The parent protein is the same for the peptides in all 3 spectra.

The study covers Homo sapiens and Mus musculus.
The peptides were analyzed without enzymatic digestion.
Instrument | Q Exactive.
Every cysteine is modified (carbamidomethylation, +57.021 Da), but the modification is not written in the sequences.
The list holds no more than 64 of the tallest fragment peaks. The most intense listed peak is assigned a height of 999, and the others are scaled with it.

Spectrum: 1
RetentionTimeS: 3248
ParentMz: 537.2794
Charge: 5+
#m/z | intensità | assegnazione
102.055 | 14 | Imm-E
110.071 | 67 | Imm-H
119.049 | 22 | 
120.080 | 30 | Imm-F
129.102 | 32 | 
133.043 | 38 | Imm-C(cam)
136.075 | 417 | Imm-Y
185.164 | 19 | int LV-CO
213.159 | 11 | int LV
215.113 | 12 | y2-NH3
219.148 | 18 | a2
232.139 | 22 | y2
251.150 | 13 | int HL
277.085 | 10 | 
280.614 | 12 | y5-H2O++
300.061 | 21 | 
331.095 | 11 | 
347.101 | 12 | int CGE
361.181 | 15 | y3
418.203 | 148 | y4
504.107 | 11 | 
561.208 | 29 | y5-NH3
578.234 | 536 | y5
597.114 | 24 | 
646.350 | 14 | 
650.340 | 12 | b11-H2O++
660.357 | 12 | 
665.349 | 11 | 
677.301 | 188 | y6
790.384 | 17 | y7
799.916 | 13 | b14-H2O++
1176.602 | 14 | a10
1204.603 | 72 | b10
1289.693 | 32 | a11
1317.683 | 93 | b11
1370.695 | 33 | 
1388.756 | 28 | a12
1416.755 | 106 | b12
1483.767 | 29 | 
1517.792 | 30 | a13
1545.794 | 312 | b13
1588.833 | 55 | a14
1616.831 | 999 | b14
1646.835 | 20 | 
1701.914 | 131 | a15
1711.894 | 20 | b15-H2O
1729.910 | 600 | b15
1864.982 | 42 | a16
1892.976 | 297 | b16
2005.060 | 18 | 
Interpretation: FVKQHLCGPHLVEALYLVCGERG
Estimated confidence: 0.99

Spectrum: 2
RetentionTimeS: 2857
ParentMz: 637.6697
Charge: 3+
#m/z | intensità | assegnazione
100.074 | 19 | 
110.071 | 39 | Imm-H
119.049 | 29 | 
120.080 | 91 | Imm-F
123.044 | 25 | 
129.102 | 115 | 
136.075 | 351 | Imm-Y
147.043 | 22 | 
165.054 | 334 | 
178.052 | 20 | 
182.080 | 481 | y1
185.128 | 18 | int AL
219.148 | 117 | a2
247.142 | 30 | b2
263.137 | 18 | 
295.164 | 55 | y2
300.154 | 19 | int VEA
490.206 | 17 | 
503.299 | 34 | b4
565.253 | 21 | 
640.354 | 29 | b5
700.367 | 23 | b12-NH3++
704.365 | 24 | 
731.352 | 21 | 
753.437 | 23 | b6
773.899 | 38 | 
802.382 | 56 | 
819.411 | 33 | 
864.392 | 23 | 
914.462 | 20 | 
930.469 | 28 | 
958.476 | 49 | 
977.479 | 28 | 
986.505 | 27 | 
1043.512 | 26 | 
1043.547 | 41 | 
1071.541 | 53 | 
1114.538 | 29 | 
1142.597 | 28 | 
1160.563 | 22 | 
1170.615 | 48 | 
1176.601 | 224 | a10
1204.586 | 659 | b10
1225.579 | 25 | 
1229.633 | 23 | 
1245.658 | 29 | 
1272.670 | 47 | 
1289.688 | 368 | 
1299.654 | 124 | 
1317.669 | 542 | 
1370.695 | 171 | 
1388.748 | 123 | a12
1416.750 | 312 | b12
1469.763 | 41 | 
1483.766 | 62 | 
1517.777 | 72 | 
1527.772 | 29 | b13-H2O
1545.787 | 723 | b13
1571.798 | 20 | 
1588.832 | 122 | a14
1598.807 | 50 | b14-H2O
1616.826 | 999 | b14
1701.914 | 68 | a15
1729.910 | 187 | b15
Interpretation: FVKQHLCGPHLVEALY
Estimated confidence: 0.99

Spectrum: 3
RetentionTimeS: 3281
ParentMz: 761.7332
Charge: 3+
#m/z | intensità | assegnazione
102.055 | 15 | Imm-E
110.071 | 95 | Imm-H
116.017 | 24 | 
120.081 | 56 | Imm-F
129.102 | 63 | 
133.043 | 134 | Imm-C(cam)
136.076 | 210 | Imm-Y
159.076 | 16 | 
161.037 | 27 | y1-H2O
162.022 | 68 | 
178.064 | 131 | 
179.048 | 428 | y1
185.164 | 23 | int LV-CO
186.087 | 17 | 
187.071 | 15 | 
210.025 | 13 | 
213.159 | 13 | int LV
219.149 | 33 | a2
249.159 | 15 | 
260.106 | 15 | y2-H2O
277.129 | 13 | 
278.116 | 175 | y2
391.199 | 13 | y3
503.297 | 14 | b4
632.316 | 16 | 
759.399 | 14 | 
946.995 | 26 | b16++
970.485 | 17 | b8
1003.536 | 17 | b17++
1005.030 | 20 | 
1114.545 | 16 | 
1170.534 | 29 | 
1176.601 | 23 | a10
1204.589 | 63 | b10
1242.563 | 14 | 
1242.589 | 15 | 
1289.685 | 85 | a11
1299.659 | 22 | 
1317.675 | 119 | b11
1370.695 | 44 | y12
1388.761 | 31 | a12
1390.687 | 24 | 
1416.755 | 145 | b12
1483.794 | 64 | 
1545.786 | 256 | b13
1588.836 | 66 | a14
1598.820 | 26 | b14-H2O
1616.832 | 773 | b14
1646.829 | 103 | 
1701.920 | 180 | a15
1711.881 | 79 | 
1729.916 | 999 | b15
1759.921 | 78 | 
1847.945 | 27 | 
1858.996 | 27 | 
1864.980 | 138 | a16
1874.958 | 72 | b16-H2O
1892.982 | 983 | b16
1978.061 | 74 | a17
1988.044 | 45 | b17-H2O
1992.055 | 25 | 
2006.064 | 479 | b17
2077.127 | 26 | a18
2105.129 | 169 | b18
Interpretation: FVKQHLCGPHLVEALYLVC
Estimated confidence: 0.99

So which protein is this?
Insulin-1 (Ins1, P01325, Mus musculus).

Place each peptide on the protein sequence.
FVKQHLCGPHLVEALY (25-40), FVKQHLCGPHLVEALYLVC (25-43), FVKQHLCGPHLVEALYLVCGERG (25-47).

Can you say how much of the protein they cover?
A total of 23 of 108 residues (21%).